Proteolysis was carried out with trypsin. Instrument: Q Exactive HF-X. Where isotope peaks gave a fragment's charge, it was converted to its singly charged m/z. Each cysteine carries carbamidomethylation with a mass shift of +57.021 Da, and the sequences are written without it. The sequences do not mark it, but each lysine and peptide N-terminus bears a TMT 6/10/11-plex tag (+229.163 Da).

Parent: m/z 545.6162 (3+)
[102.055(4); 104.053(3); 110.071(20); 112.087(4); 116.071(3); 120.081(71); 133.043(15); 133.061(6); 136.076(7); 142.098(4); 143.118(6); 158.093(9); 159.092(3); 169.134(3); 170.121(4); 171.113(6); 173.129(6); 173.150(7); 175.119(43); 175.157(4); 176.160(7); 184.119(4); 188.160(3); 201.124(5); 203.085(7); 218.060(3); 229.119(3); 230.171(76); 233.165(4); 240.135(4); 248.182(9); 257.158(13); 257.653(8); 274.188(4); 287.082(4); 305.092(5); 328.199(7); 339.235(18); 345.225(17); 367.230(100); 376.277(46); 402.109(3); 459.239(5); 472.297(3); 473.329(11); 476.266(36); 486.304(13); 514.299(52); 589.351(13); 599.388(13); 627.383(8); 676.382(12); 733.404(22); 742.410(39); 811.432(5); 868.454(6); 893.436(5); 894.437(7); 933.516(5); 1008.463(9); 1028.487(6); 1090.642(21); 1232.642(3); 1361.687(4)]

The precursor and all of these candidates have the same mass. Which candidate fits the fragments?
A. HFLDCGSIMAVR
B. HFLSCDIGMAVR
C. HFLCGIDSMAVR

It's A: HFLDCGSIMAVR. Matching the b and y ions to the spectrum gives 15 for A, 10 for B and 10 for C.

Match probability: 99%
Peak labels:
| m/z | ion |
|---|---|
| 104.053 | M immonium |
| 110.071 | H immonium |
| 112.087 | R-NH3 immonium |
| 120.081 | F immonium |
| 133.043 | C(cam) immonium |
| 143.118 | internal AV-CO |
| 158.093 | y1-NH3 |
| 171.113 | internal AV |
| 173.129 | internal SI-CO |
| 175.119 | y1 |
| 184.119 | b1++ |
| 201.124 | internal SI |
| 203.085 | internal MA |
| 218.060 | internal CG |
| 229.119 | internal LD |
| 230.171 | cleaved tag |
| 257.158 | y2-NH3 |
| 257.653 | b2++ |
| 274.188 | y2 |
| 287.082 | internal CGS-H2O |
| 305.092 | internal CGS |
| 328.199 | y3-NH3 |
| 339.235 | a1 |
| 345.225 | y3 |
| 367.230 | b1 |
| 459.239 | y4-NH3 |
| 476.266 | y4 |
| 486.304 | a2 |
| 514.299 | b2 |
| 589.351 | y5 |
| 599.388 | a3 |
| 627.383 | b3 |
| 676.382 | y6 |
| 733.404 | y7 |
| 742.410 | b4 |
| 893.436 | y8 |
| 1008.463 | y9 |
| 1028.487 | b7-H2O |